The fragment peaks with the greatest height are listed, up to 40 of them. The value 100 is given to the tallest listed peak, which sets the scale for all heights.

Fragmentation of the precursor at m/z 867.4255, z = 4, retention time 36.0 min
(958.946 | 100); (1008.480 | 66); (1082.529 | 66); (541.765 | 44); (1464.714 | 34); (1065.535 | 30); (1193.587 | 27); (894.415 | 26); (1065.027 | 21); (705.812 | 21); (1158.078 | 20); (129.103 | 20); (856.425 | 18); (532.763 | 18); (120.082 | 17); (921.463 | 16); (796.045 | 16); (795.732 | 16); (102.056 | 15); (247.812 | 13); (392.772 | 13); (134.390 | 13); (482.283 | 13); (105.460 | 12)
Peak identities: E immonium = 102.056 | F immonium = 120.082 | y1-H2O = 129.103 | y9-H2O++ = 532.763 | y9++ = 541.765 | b21+++ = 795.732 | y7 = 856.425 | b15++ = 894.415 | b16++ = 958.946 | b17++ = 1008.480 | b18++ = 1065.027 | b18++ M+1 = 1065.535 | y9 = 1082.529 | b12 = 1464.714
Candidates: {"NVWREDEVGEHLPPEEVLANAPETEGQFFK": 0.60, "something else": 0.40}
Precursor neutral mass: 3465.673 Da

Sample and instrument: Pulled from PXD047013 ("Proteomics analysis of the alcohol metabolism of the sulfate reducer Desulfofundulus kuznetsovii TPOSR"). organism=Desulfofundulus sp. TPOSR. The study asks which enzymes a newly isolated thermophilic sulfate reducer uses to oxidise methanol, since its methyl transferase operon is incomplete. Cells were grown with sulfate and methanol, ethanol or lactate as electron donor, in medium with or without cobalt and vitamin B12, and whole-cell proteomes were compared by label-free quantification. Experimental condition: strain: TPOSR (DSM 110707); genome: GCF_011393055.1; material: cells; time: mid-exponential phase. The proteins had been digested by trypsin. Mass spectrometer: Orbitrap Exploris 480. Fragmentation method: HCD.